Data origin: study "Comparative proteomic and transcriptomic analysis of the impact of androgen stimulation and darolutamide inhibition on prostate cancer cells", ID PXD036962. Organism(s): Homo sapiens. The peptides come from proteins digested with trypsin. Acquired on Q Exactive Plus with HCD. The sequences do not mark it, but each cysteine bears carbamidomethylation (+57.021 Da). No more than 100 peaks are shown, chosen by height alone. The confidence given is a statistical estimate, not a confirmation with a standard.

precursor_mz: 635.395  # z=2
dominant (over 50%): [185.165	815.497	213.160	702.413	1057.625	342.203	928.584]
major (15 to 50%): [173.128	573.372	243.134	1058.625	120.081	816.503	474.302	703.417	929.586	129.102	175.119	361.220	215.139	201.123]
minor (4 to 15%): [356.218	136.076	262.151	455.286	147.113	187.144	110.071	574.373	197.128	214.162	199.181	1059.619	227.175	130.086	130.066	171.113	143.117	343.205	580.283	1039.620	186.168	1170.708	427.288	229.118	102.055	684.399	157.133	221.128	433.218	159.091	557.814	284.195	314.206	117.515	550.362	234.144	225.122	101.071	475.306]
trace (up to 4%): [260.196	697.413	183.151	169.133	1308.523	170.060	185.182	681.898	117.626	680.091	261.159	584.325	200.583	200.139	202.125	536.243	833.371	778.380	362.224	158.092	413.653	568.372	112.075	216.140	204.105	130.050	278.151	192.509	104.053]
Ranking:
1) VLEILEVLVSR (99%)
PTMs: none
Molecular formula: C58H104N14O17
Calculated mass: 1268.7704 Da
Explained intensity: 75%
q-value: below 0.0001
Protein match: RILP-like protein 1 (RILPL1, Q5EBL4)
Protein positions: 60-70
Taxon: Homo sapiens
Precursor neutral mass: 1268.775 Da
Interpreted peaks: 175.119 (y1); 262.151 (y2); 361.220 (y3); 474.302 (y4); 573.372 (y5); 702.413 (y6); 815.497 (y7); 928.584 (y8); 1057.625 (y9); 1170.708 (y10); 213.160 (b2); 342.203 (b3); 455.286 (b4); 568.372 (b5); 697.413 (b6); 158.092 (y1-NH3); 684.399 (y6-H2O); 1039.620 (y9-H2O); 550.362 (b5-H2O); 185.165 (a2); 314.206 (a3); 427.288 (a4); 199.181 (int(IL-CO)); 201.123 (int(EV-CO)); 215.139 (int(LE-CO)); 225.122 (int(LE-H2O)); 227.175 (int(IL)); 229.118 (int(EV)); 243.134 (int(LE)); 356.218 (int(LEI)); 102.055 (Imm-E); 186.168 (a2 iso1); 202.125 (int(EV-CO) iso1); 214.162 (b2 iso1); 343.205 (b3 iso1); 362.224 (y3 iso1); 475.306 (y4 iso1); 574.373 (y5 iso1); 703.417 (y6 iso1); 816.503 (y7 iso1); 929.586 (y8 iso1); 1058.625 (y9 iso1)